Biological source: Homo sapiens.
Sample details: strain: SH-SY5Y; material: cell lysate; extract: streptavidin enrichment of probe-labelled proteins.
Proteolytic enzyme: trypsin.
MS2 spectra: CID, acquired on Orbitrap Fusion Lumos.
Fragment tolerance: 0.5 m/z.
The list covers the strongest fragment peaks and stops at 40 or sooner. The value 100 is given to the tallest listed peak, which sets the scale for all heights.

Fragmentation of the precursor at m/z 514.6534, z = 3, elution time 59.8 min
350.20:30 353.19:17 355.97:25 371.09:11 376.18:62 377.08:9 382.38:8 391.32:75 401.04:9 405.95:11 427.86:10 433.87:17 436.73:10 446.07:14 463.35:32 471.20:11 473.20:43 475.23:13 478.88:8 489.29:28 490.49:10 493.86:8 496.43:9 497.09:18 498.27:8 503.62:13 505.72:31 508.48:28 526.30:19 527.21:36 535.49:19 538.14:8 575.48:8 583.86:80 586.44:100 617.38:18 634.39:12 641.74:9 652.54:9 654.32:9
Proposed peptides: {"K[+229.1629]LYYQQLK[+229.1629]": "70%", "none of these": "30%"}
Observed mass: 1540.938 Da
Marked peaks: b7 2+ 583.86 | y1 376.18 | b6 2+ 527.21 | b5 2+ 463.35 | y2 489.29 | y3 617.38 | b3 634.39 | b2 or y2-H2O 471.20 | y1 M+1 377.08